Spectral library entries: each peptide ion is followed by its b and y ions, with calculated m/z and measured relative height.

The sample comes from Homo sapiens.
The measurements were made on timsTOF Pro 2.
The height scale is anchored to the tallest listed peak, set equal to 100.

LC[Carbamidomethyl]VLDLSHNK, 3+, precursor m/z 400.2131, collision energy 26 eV
(147.113 23) [y1]
(485.247 59) [y4]
(486.274 12) [b4]
(598.331 65) [y5]
(713.358 100) [y6]
(714.385 10) [b6]
(801.417 4) [b7]
(826.442 8) [y7]

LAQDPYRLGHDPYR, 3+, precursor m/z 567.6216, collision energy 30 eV
(313.187 20) [b3]
(372.675 12) [y6(2+)]
(435.235 100) [y3]
(550.262 30) [y4]
(588.799 32) [y9(2+)]
(637.325 65) [y10(2+)]
(687.321 13) [y5]
(694.839 6) [y11(2+)]
(744.342 7) [y6]
(758.868 29) [y12(2+)]
(794.387 12) [y13(2+)]
(857.426 6) [y7]
(957.515 6) [b8]

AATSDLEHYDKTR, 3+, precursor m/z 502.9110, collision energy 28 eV
(244.129 34) [b3]
(276.167 28) [y2]
(404.262 38) [y3]
(410.209 39) [y6(2+)]
(446.188 15) [b5]
(474.730 40) [y7(2+)]
(519.289 39) [y4]
(531.272 83) [y8(2+)]
(559.272 45) [b6]
(588.786 100) [y9(2+)]
(632.302 43) [y10(2+)]
(682.352 45) [y5]
(682.826 42) [y11(2+)]
(688.315 29) [b7]
(718.344 15) [y12(2+)]
(819.411 30) [y6]
(948.453 7) [y7]
(1061.537 28) [y8]
(1176.564 7) [y9]
(1231.559 14) [b11]
(1263.596 8) [y10]

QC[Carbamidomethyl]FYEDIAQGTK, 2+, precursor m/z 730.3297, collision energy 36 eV
(289.096 17) [b2]
(305.182 67) [y3]
(433.241 19) [y4]
(436.165 29) [b3]
(504.278 100) [y5]
(617.362 62) [y6]
(728.271 9) [b5]
(732.389 48) [y7]
(861.431 26) [y8]
(1024.495 38) [y9]
(1027.419 18) [b8]
(1171.563 36) [y10]
(1331.594 8) [y11]

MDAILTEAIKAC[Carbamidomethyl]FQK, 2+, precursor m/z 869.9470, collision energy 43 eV
(247.075 36) [b2]
(275.171 21) [y2]
(318.112 100) [b3]
(422.240 16) [y3]
(431.196 44) [b4]
(544.280 32) [b5]
(582.270 11) [y4]
(645.328 18) [b6]
(653.308 33) [y5]
(774.370 20) [b7]
(781.403 43) [y6]
(845.407 13) [b8]
(894.487 21) [y7]
(958.491 7) [b9]
(965.524 27) [y8]
(1094.566 32) [y9]
(1157.623 13) [b11]
(1195.614 30) [y10]
(1308.698 32) [y11]
(1317.654 17) [b12]

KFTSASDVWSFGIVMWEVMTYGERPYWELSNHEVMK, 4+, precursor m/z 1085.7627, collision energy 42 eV
(506.264 25) [y4]
(511.751 51) [b9(2+)]
(555.267 45) [b10(2+)]
(636.806 13) [y10(2+)]
(657.312 55) [b12(2+)]
(713.854 100) [b13(2+)]
(737.346 12) [b7]
(763.388 13) [b14(2+)]
(828.908 53) [b15(2+)]
(937.946 57) [y15(2+)]
(986.469 29) [b17(2+)]
(1019.478 12) [y16(2+)]
(1022.494 13) [b9]
(1036.003 61) [b18(2+)]
(1086.525 99) [y9]
(1101.524 37) [b19(2+)]
(1109.526 12) [b10]
(1135.522 12) [y18(2+)]
(1185.056 28) [y19(2+)]
(1233.579 12) [b21(2+)]
(1249.578 12) [y20(2+)]
(1272.604 12) [y10]
(1313.616 51) [b12]
(1342.617 92) [y21(2+)]
(1404.662 34) [b24(2+)]
(1408.137 25) [y22(2+)]
(1426.700 31) [b13]
(1457.672 12) [y23(2+)]
(1542.724 14) [y25(2+)]
(1627.759 36) [b27(2+)]
(1656.809 52) [b15]
(1688.821 27) [y13]